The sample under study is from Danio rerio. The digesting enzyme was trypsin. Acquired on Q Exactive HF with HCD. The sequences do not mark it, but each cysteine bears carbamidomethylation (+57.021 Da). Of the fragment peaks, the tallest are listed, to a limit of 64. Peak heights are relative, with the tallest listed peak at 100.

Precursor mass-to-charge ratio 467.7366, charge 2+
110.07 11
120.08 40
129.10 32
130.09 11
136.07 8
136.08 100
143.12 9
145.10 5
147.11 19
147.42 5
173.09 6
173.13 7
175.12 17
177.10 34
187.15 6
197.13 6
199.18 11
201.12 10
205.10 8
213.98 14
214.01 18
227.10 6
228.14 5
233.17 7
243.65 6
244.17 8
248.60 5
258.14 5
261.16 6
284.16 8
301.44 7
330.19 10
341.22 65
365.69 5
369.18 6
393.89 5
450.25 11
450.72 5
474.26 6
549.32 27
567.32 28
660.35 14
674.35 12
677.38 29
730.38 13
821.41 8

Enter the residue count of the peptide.
Its length is 8 residues.

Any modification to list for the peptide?
None.

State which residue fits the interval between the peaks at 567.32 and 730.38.
With a residue mass of 163.06, tyrosine (Y) matches the gap of 163.06.

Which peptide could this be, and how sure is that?
GFYPEPPK
ID confidence: 95%
Next best: none

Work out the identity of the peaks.
y(1) = 147.11, y(2) = 244.17, y(3) = 341.22, y(5) = 567.32, y(5) 2+ = 284.16, y(6) = 730.38, y(6) 2+ = 365.69, b(2) = 205.10, y(1)-H2O = 129.10, y(1)-NH3 = 130.09, a(2) = 177.10, internal PE = 227.10, imm F = 120.08, imm Y = 136.08

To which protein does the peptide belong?
Galactocerebrosidase (galc, Q5SNX7), residues 451 to 458.

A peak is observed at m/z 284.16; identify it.
It is y(5) 2+ at m/z 284.16: the last 5 residues (PEPPK), charge 2+.